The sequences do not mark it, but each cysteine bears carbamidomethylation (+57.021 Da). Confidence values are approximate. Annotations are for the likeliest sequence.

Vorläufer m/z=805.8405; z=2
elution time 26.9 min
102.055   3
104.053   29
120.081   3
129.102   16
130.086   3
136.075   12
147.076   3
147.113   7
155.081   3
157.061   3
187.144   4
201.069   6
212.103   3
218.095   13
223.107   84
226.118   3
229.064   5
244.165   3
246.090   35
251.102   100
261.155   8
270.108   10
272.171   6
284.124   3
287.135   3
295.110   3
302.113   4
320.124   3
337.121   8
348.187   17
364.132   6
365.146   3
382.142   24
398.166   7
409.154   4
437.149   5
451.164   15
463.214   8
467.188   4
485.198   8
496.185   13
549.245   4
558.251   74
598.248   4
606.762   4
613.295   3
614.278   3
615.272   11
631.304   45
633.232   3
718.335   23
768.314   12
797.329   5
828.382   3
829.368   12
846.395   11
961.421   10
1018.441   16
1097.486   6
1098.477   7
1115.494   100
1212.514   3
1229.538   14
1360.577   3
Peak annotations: {"y1 +K": 147.11, "y2 +N": 261.16, "y3 +S": 348.19, "y4 +D": 463.21, "y6 +PA": 631.30, "y7 +S": 718.34, "y8 +Q": 846.40, "y9 +D": 961.42, "y10 +G": 1018.44, "y11 +P": 1115.49, "y11++": 558.25, "y12 +N": 1229.54, "y12++": 615.27, "y13 +M": 1360.58, "b2 +SY": 251.10, "b3 +M": 382.14, "b4 +N": 496.19, "y1-H2O": 129.10, "y1-NH3": 130.09, "y6-H2O": 613.30, "y6-NH3": 614.28, "y8-H2O": 828.38, "y8-NH3": 829.37, "y11-H2O": 1097.49, "y11-NH3": 1098.48, "y11-H2O++": 549.25, "y12-NH3": 1212.51, "y12-NH3++": 606.76, "b3-H2O": 364.13, "b6-NH3": 633.23, "a2": 223.11, "prec-NH3++": 797.33, "int(PG)": 155.08, "int(NP)": 212.10, "int(MN-CO)": 218.10, "int(MN)": 246.09, "int(PGD)": 270.11, "int(PAD)": 284.12, "int(YM)": 295.11, "int(PGDQ)": 398.17, "int(YMN)": 409.15, "int(PGDQS)": 485.20, "Imm-M": 104.05, "Imm-Y": 136.08}
Call: SYMNPGDQSPADSNK
Assignment confidence: 99%
Alternatives: n/a
Mods: none
Calculated mass: 1609.6678 Da
Error: -0.9 ppm
Source protein: Transcription factor AP-2 gamma (TFAP2C, Q92754)
Residues: 426-440
Organism: Homo sapiens
Neutral mass: 1609.666 Da
Order not shown by the fragments: S1-Y2, P10-A11

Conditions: The sample was sourced from Homo sapiens. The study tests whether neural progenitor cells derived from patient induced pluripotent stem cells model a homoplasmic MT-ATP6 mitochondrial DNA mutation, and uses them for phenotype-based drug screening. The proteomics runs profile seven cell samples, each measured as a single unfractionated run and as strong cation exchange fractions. Recorded for this sample: method: strong cation exchange fractionation; extract: strong cation exchange peptide fraction; fraction: SCX fraction 3. For digestion, trypsin was used. Fragment ions were generated by HCD.